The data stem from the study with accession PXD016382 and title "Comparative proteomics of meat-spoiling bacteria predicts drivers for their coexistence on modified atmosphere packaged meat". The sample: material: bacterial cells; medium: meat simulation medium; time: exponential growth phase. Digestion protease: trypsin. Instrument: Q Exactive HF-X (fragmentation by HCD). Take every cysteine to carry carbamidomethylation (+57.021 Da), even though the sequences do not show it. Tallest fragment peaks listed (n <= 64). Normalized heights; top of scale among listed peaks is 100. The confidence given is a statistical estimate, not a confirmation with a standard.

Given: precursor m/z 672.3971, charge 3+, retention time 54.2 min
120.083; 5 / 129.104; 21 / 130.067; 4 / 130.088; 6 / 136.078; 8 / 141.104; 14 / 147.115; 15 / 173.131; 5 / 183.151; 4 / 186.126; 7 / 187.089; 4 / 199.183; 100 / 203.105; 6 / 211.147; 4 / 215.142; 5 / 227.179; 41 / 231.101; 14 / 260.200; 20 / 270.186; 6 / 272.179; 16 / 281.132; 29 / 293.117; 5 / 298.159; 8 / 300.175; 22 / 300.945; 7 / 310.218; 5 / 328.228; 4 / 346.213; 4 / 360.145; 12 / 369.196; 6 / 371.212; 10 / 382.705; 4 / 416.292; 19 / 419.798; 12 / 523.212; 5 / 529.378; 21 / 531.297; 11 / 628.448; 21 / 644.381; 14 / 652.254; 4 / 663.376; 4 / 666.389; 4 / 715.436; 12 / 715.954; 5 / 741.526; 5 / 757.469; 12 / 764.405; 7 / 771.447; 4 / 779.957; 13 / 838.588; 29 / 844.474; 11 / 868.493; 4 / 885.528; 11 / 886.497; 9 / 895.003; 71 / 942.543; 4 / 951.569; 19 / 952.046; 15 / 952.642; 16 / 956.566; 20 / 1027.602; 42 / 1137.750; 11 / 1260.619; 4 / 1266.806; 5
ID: ILTEEYEGKNPLVIGVLK (99%)
PTMs: none
Formula: C93H155N21O28
Calculated mass: 2014.1350 Da
Matched intensity: 62%
Bonds covered: 12 of 17
Taxon: Carnobacterium maltaromaticum
Order taken from the database: G8-N10, P11-L12, G15-V16
Ion assignments:
ion	m/z
y1-18	129.10
y1-17	130.09
imm(Y)	136.08
y1	147.12
internal-PL-28	183.15
internal-GK	186.13
a2	199.18
internal-TE-28	203.11
internal-PL	211.15
internal-LT	215.14
b2	227.18
internal-TE	231.10
y2	260.20
internal-VIG	270.19
internal-EY	293.12
b3-18	310.22
b3	328.23
internal-TEE	360.15
y4	416.29
y8^2+	419.80
internal-TEEY	523.21
y5	529.38
y6	628.45
parent-18^3+	666.39
y13^2+	715.44
y14-17^2+	771.45
y14^2+	779.96
y8	838.59
y15^2+	844.47
y16-17^2+	886.50
y16^2+	895.00
y17-18^2+	942.54
y11	1137.75
y12	1266.81